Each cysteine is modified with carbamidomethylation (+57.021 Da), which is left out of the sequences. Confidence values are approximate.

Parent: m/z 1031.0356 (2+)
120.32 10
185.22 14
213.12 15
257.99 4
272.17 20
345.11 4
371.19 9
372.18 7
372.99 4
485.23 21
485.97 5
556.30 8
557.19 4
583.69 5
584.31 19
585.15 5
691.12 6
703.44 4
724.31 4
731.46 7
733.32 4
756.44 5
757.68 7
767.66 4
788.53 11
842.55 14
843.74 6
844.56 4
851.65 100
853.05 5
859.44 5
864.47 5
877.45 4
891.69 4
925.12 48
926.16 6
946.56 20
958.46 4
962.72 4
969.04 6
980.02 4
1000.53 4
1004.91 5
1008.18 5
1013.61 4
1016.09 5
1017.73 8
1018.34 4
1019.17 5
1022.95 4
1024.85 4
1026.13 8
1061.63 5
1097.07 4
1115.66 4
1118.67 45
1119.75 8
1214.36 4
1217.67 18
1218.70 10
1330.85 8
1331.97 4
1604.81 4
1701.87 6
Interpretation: LVFPGGCLVGDSAGFVNVPR
Chance of being right: 0.99
Other possibilities: nothing close
PTMs: only the fixed ones
Molecular formula: C93H145N25O26S
Calculated monoisotopic mass: 2060.0513 Da
Mass error: +2.6 ppm
Backbone bonds with an ion: 13 of 19
Observed mass: 2060.057 Da
Ion assignments: imm F (120.32) | a2 (185.22) | b2 (213.12) | y2 (272.17) | y3 (371.19) | y4 (485.23) | y5 (584.31) | y5 iso1 (585.15) | a7 (703.44) | y7 (788.53) | y8-NH3 or y17-H2O++ (842.55) | y17++ (851.65) | y8 (859.44) | y18++ (925.12) | y9 (946.56) | b10 (1000.53) | y10 (1061.63) | b11 (1115.66) | y11 (1118.67) | y11 iso1 (1119.75) | y12 (1217.67) | y12 iso1 (1218.70) | y16 (1604.81) | y17 (1701.87)

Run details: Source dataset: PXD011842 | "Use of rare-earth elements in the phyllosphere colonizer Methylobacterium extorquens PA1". Source organism: Methylorubrum extorquens PA1. Sample conditions: strain: PA1; material: bacterial cells; setting: in planta (Arabidopsis thaliana phyllosphere). Protease used: trypsin. Instrument: Orbitrap Fusion; fragmentation: HCD. MS2 resolution: low (0.5 m/z tolerance).